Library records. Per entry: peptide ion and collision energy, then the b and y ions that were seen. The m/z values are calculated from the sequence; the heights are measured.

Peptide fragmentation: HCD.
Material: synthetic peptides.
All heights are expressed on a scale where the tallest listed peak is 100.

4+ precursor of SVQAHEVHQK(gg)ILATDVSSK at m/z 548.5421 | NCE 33
147.113 / 43 [y1]
187.108 / 56 [b2]
234.145 / 37 [y2]
315.166 / 16 [b3]
318.664 / 9 [y6²⁺]
321.177 / 73 [y3]
354.182 / 8 [y7²⁺]
386.203 / 12 [b4]
420.245 / 62 [y4]
467.266 / 10 [y9²⁺]
523.262 / 14 [b5]
535.272 / 76 [y5]
602.655 / 11 [y15³⁺]
626.334 / 10 [y16³⁺]
629.818 / 39 [b10²⁺]
636.320 / 100 [y6]
652.305 / 15 [b6]
669.020 / 12 [y17³⁺]
686.360 / 34 [b11²⁺]
707.357 / 86 [y7]
742.902 / 25 [b12²⁺]
751.373 / 24 [b7]
778.421 / 37 [b13²⁺]
820.441 / 50 [y8]
888.432 / 18 [b8]
933.525 / 13 [y9]
1016.491 / 10 [b9]

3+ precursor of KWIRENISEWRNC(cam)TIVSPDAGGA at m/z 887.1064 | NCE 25
147.076 / 1 [y2]
204.098 / 1 [y3]
275.135 / 1 [y4]
487.215 / 9 [y6]
574.247 / 6 [y7]
886.936 / 22 [b13²⁺]
887.447 / 100 [y10]
994.002 / 5 [b15²⁺]
1043.536 / 14 [b16²⁺]
1087.052 / 10 [b17²⁺]
1193.092 / 3 [b19²⁺]
1228.611 / 2 [b20²⁺]

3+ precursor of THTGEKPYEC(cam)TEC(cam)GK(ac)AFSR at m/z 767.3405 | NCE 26
175.119 / 1 [y1]
239.114 / 50 [b2]
262.151 / 5 [y2]
340.162 / 10 [b3]
409.219 / 7 [y3]
434.211 / 6 [y7²⁺]
480.257 / 11 [y4]
522.243 / 2 [b9²⁺]
526.226 / 2 [b5]
549.256 / 3 [y9²⁺]
602.259 / 7 [b10²⁺]
629.271 / 2 [y10²⁺]
650.362 / 2 [y5]
652.782 / 2 [b11²⁺]
654.321 / 3 [b6]
707.383 / 16 [y6]
717.304 / 12 [b12²⁺]
797.319 / 7 [b13²⁺]
823.851 / 12 [y13²⁺]
867.414 / 27 [y7]
887.898 / 8 [y14²⁺]
910.883 / 9 [b15²⁺]
946.401 / 5 [b16²⁺]
980.930 / 32 [y16²⁺]
996.457 / 14 [y8]
1019.935 / 3 [b17²⁺]
1031.454 / 100 [y17²⁺]
1043.479 / 2 [b9]
1097.504 / 10 [y9]
1257.535 / 10 [y10]
1386.578 / 2 [y11]
1646.694 / 6 [y13]

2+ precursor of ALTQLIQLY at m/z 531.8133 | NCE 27
182.081 / 100 [y1]
185.128 / 10 [b2]
286.176 / 3 [b3]
295.165 / 38 [y2]
414.235 / 10 [b4]
423.224 / 14 [y3]
527.319 / 42 [b5]
536.308 / 7 [y4]
640.403 / 28 [b6]
768.461 / 39 [b7]
878.498 / 3 [y7]
881.545 / 24 [b8]

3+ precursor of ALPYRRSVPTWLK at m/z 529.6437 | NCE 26
147.113 / 55 [y1]
185.128 / 8 [b2]
260.197 / 17 [y2]
379.227 / 4 [b6²⁺]
422.743 / 2 [b7²⁺]
472.277 / 4 [b8²⁺]
493.793 / 2 [y8²⁺]
571.327 / 26 [b10²⁺]
644.377 / 2 [y5]
664.367 / 75 [b11²⁺]
701.901 / 15 [y11²⁺]
720.909 / 100 [b12²⁺]
758.443 / 1 [y12²⁺]
830.477 / 2 [y7]

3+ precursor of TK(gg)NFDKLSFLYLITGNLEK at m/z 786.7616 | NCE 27
147.113 / 7 [y1]
276.155 / 5 [y2]
344.193 / 24 [b2]
389.239 / 4 [y3]
444.263 / 3 [y8²⁺]
481.259 / 4 [b7²⁺]
503.282 / 5 [y4]
524.775 / 5 [b8²⁺]
525.795 / 3 [y9²⁺]
560.304 / 30 [y5]
598.309 / 17 [b9²⁺]
605.304 / 5 [b4]
654.851 / 37 [b10²⁺]
661.352 / 70 [y6]
720.331 / 5 [b5]
736.383 / 46 [b11²⁺]
774.436 / 100 [y7]
792.925 / 31 [b12²⁺]
848.426 / 6 [b6]
849.467 / 8 [b13²⁺]
887.520 / 77 [y8]
899.991 / 8 [b14²⁺]
928.501 / 6 [b15²⁺]
961.510 / 10 [b7]
1008.046 / 14 [y17²⁺]
1048.542 / 8 [b8]
1050.583 / 62 [y9]
1106.586 / 5 [b18²⁺]
1163.667 / 13 [y10]
1195.611 / 9 [b9]
1308.695 / 15 [b10]
1310.735 / 7 [y11]
1471.758 / 4 [b11]

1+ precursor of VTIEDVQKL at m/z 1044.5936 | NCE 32
201.123 / 18 [b2]
260.197 / 40 [y2]
314.207 / 4 [b3]
388.255 / 28 [y3]
443.250 / 17 [b4]
487.324 / 17 [y4]
558.277 / 100 [b5]
602.351 / 28 [y5]
657.345 / 32 [b6]
731.393 / 16 [y6]
785.404 / 14 [b7]
844.477 / 10 [y7]
913.499 / 6 [b8]
945.525 / 6 [y8]

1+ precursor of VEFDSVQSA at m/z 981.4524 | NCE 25
229.118 / 35 [b2]
305.146 / 59 [y3]
376.187 / 16 [b3]
404.214 / 12 [y4]
491.214 / 39 [b4]
578.246 / 96 [b5]
606.273 / 8 [y6]
677.314 / 100 [b6]
753.341 / 25 [y7]
805.373 / 74 [b7]
892.405 / 43 [b8]

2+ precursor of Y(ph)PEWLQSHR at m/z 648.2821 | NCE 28
175.119 / 52 [y1]
312.178 / 6 [y2]
341.090 / 68 [b2]
399.210 / 35 [y3]
470.132 / 17 [b3]
478.241 / 16 [y7²⁺]
526.767 / 100 [y8²⁺]
527.268 / 74 [y4]
640.353 / 86 [y5]
656.212 / 19 [b4]
769.296 / 8 [b5]
826.432 / 83 [y6]
955.474 / 51 [y7]

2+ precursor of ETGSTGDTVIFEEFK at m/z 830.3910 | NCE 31
147.113 / 15 [y1]
231.098 / 33 [b2]
288.119 / 13 [b3]
294.181 / 47 [y2]
375.151 / 14 [b4]
423.224 / 30 [y3]
476.199 / 2 [b5]
533.220 / 2 [b6]
552.266 / 44 [y4]
643.319 / 1 [y11²⁺]
648.247 / 3 [b7]
699.335 / 100 [y5]
749.295 / 3 [b8]
765.870 / 2 [y14²⁺]
812.419 / 80 [y6]
848.363 / 3 [b9]
911.487 / 30 [y7]
961.447 / 2 [b10]
1012.535 / 36 [y8]
1127.562 / 26 [y9]
1184.583 / 77 [y10]
1285.631 / 35 [y11]
1372.663 / 10 [y12]
1429.685 / 26 [y13]

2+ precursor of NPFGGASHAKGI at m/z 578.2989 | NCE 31
132.102 / 8 [y1]
189.123 / 8 [y2]
212.103 / 29 [b2]
317.218 / 25 [y3]
359.171 / 33 [b3]
416.193 / 11 [b4]
472.751 / 44 [y10²⁺]
484.241 / 18 [b10²⁺]
512.752 / 14 [b11²⁺]
521.277 / 100 [y11²⁺]
525.314 / 8 [y5]
612.346 / 11 [y6]
740.405 / 13 [y8]
768.342 / 8 [b8]
797.426 / 71 [y9]
944.495 / 37 [y10]